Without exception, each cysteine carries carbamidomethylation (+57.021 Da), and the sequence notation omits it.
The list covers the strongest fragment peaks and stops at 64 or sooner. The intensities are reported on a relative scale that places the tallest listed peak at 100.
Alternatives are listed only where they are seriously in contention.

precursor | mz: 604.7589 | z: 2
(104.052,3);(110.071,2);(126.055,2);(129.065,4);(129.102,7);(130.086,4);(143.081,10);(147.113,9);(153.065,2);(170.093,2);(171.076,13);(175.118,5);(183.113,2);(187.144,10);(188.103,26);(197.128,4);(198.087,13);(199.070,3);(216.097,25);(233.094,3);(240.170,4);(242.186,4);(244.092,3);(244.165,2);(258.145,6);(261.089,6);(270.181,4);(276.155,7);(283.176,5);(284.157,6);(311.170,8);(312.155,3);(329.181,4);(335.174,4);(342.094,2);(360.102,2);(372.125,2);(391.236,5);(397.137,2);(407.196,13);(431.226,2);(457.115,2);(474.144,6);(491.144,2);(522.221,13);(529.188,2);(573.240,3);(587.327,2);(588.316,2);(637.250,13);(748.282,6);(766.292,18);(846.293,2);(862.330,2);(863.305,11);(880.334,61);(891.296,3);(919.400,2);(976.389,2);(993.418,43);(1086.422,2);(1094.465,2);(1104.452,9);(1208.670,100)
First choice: NTLNEDDMEK, high, 99%
Formula: C47H77N13O22S
Precursor mass error: +0.5 ppm
Share of listed intensity explained: 59%
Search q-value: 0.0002
What each peak is: 147.113 y1 +K, 276.155 y2 +E, 407.196 y3 +M, 522.221 y4 +D, 637.250 y5 +D, 766.292 y6 +E, 880.334 y7 +N, 993.418 y8 +L, 1094.465 y9 +T, 216.097 b2 +NT, 329.181 b3 +L, 129.102 y1-H2O, 130.086 y1-NH3, 258.145 y2-H2O, 748.282 y6-H2O, 862.330 y7-H2O, 863.305 y7-NH3, 976.389 y8-NH3, 198.087 b2-H2O, 199.070 b2-NH3, 311.170 b3-H2O, 312.155 b3-NH3, 188.103 a2, 233.094 internal-ME-CO, 244.092 internal-NE, 261.089 internal-ME, 342.094 internal-EDD-H2O, 360.102 internal-EDD, 474.144 internal-NEDD, 491.144 internal-EDDM, 104.052 imm M

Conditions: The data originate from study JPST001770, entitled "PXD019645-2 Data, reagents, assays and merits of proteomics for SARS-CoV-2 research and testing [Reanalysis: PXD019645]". Digested with trypsin. Instrument: Orbitrap Fusion Lumos.